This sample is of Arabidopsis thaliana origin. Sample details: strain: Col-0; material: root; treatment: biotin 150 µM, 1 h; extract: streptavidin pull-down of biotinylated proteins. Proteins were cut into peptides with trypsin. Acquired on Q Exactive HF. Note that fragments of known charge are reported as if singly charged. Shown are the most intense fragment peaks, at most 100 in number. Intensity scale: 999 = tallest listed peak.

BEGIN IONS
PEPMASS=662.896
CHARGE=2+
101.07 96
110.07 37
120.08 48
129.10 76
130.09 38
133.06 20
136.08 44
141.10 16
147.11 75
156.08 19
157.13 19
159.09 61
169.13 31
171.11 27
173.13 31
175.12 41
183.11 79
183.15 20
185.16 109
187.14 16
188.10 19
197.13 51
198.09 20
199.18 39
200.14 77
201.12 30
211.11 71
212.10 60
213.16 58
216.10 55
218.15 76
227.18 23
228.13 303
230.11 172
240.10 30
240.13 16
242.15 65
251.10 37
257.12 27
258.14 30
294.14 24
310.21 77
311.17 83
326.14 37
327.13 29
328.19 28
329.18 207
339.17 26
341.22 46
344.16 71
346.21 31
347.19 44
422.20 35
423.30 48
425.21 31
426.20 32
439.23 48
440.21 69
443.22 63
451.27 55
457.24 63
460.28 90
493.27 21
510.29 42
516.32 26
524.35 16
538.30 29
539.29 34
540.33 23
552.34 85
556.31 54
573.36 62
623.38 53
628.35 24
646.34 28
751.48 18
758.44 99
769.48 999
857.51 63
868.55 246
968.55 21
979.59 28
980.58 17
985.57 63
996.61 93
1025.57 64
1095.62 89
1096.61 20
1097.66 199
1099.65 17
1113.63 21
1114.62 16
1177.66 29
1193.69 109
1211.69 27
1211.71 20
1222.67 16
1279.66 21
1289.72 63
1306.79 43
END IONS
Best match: INTQVPVILEAK
Probability: 99%
Mods: none
Calculated mass: 1323.7762 Da
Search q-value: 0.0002
Neutral mass: 1323.777 Da
Fragment assignments: y7 769.48, b2 228.13, y8 868.55, b3 329.18, y10 1097.66, internal TQ 230.11, y11-H2O 1193.69, internal VI-CO 185.16, imm(Q) 101.07, y9 996.61, y4 460.28, internal PVILE 552.34, b3-H2O 311.17, a2 200.14, internal PVI 310.21, y2 218.15, y1-H2O 129.10, y1 147.11, internal NTQ 344.16, b2-NH3 211.11, b4-NH3 440.21, b4 457.24, internal NTQV 443.22, y5 573.36, internal TQ-H2O 212.10, internal VI 213.16, internal NT 216.10, b5 556.31, internal PVILEA 623.38, internal VP 197.13, internal PVIL 423.30, b4-H2O 439.23, y3 347.19, internal IL-CO 199.18, y1-NH3 130.09, b5-NH3 539.29, internal VP-CO 169.13, y2-NH3 201.12, b5-H2O 538.30, y9-NH3 979.59, internal IL 227.18, internal NT-H2O 198.09, y11 1211.71, internal NT-CO 188.10